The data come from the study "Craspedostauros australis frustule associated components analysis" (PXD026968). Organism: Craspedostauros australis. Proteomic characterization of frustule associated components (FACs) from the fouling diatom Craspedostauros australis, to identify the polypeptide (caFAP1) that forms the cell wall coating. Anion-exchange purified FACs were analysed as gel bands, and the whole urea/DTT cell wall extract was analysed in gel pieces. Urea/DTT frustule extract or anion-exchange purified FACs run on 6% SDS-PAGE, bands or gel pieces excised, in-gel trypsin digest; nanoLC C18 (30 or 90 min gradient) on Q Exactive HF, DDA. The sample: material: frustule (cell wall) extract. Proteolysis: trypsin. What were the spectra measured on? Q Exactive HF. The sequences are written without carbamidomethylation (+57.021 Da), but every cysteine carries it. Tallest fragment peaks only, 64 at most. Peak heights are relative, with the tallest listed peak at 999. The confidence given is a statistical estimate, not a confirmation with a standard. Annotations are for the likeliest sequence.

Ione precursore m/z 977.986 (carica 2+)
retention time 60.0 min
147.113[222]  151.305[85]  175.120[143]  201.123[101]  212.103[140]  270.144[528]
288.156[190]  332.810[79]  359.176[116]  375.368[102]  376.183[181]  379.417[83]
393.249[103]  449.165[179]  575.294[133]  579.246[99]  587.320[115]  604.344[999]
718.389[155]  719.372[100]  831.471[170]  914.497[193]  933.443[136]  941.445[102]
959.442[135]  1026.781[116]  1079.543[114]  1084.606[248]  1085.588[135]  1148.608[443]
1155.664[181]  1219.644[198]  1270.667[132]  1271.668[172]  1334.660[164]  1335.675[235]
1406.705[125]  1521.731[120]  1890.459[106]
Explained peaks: 147.113 y1 +K, 393.249 y3 +FV, 604.344 y5 +PN, 718.389 y6 +N, 831.471 y7 +L, 1148.608 y10 +GIM(+15.99), 1219.644 y11 +A, 1334.660 y12 +D, 288.156 b3 +SSI, 587.320 y5-NH3, 1084.606 y10-CH4SO, 270.144 b3-H2O, 959.442 b10-H2O, 201.123 int. SI, 212.103 int. NP, 376.183 int. IFD, 449.165 int. FDAD, 1335.675 y12 M+1
Rank 1: SSIFDADAGIM(+15.99)LNPNFVK - 99%
Chemical formula: C87H135N21O28S; Matched intensity: 64%; Protein match: Glyceraldehyde 3-phosphate dehydrogenase catalytic domain-containing protein (CAUS1442_LOCUS11041, A0A7R9ZP26); Residues: 97-114; Observed mass: 1953.957 Da; Residues the ladder does not order: S1-I3, F4-A6, G9-M11, P14-N15, F16-V17